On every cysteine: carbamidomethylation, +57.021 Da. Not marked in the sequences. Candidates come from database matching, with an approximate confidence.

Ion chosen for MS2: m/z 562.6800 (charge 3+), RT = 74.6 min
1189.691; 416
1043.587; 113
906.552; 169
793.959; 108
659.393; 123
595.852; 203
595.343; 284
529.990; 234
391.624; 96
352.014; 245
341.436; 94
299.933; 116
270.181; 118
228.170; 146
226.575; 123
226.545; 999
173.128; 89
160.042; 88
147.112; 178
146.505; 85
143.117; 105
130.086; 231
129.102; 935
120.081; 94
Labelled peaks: y1 at 147.112, y7 at 906.552, y9 at 1189.691, y9++ at 595.343, y10++ at 659.393, b3 at 270.181, y1-NH3 at 130.086, a2 at 129.102, VK internal at 228.170, F immonium at 120.081
Match: VGLVKPWVFRPFIK (very likely)
Molecular formula: C86H132N20O15; Neutral mass: 1685.018 Da

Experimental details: This sample is of Fervidobacterium changbaicum origin. Conditions of this sample: strain: CBS-1; genome: CP026721. Proteins were cut into peptides with trypsin. Measured on Orbitrap Exploris 480.